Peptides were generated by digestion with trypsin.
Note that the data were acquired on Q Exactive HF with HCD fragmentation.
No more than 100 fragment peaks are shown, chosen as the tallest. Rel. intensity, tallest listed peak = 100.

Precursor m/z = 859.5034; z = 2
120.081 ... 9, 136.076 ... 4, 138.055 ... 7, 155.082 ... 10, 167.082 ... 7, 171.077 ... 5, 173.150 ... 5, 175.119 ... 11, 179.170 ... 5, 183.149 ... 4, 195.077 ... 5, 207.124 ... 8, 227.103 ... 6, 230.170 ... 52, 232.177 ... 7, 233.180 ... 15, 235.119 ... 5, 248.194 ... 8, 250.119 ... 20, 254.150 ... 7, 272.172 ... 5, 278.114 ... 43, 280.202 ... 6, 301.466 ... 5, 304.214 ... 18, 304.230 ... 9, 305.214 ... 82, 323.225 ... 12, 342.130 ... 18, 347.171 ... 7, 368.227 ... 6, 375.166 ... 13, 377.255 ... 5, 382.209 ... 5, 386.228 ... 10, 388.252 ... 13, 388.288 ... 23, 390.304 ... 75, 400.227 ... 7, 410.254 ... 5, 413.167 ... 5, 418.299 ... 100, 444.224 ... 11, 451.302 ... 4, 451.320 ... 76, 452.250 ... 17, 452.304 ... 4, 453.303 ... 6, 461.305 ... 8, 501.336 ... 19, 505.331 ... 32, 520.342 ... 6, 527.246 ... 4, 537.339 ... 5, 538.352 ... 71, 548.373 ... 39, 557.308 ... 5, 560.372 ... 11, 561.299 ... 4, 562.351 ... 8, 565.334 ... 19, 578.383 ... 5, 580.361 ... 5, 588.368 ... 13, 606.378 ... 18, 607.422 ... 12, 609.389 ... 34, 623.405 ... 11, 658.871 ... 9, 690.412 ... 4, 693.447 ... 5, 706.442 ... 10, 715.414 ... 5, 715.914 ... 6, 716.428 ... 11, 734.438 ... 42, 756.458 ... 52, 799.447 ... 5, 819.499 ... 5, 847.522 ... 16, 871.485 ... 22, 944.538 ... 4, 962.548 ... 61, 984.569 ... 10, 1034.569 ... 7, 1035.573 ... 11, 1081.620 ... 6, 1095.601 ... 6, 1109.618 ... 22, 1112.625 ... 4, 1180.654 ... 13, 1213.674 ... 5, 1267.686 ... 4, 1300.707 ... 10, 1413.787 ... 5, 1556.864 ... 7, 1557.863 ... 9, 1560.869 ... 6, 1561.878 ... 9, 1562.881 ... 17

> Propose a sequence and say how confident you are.
(+304.21)-ISTQLDFASK(+304.21) 99%

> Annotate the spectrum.
y1 +K(+304.21) 451.320, y2 +S 538.352, y3 +A 609.389, y4 +F 756.458, y5 +D 871.485, y6 +L 984.569, y7 +Q 1112.625, y8 +T 1213.674, y9 +S 1300.707, b1 +(+304.21)-I 418.299, b2 +S 505.331, b3 +T 606.378, b4 +Q 734.438, b5 +L 847.522, b6 +D 962.548, b7 +F 1109.618, b8 +A 1180.654, b9 +S 1267.686, y2-18 520.342, y7-17 1095.601, b3-18 588.368, b4-18 716.428, b6-18 944.538, a1 390.304, a3 578.383, a4 706.442, a7 1081.620, immonium F 120.081, cleaved tag 305.214

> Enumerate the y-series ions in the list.
y1, y2, y3, y4, y5, y6, y7, y8 and y9.

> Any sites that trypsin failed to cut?
It has none.